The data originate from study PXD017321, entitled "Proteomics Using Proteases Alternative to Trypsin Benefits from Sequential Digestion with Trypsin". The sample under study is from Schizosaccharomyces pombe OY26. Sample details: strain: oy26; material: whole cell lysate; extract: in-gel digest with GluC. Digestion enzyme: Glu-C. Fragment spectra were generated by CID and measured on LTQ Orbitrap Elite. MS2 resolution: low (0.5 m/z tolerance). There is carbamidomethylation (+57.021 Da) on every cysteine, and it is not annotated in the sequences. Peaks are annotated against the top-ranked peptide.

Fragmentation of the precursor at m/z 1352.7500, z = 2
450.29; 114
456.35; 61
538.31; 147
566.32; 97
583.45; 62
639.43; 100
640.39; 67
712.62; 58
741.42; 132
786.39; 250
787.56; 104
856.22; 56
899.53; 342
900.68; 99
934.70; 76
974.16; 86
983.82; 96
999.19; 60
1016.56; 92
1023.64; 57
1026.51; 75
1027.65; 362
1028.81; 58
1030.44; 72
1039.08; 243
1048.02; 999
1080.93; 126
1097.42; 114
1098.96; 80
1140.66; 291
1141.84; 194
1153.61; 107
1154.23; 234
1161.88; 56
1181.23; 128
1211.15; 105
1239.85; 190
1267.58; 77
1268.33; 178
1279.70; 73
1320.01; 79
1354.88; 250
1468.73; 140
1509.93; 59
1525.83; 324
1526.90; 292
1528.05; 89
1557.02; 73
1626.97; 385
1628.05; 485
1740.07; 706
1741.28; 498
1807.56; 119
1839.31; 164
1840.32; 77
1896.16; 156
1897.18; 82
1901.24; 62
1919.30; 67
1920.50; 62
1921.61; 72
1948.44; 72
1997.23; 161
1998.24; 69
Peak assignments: 538.31 y4; 583.45 a6; 639.43 y5; 786.39 y6; 787.56 y6 isotope; 899.53 y7; 900.68 y7 isotope; 999.19 y18 2+; 1027.65 y8; 1028.81 y8 isotope; 1048.02 y19 2+; 1097.42 y20 2+; 1140.66 y9; 1141.84 y9 isotope; 1153.61 y21 2+; 1161.88 b12-H2O; 1211.15 y22 2+; 1239.85 y10; 1468.73 y12; 1525.83 y13; 1526.90 y13 isotope; 1626.97 y14; 1628.05 y14 isotope; 1740.07 y15; 1839.31 y16; 1840.32 y16 isotope; 1896.16 y17; 1897.18 y17 isotope; 1901.24 b19-H2O; 1919.30 b19; 1920.50 b19 isotope; 1997.23 y18; 1998.24 y18 isotope
Call: GILDIVPTGVITGDNVLKLFTYARE
P(correct): 99%
Monoisotopic mass: 2703.4847 Da; Explained intensity: 66%; Cleavages seen: 18 of 24; Precursor neutral mass: 2703.485 Da; Order not fixed by the main ion series: G1-L3, D14-N15, Y22-E25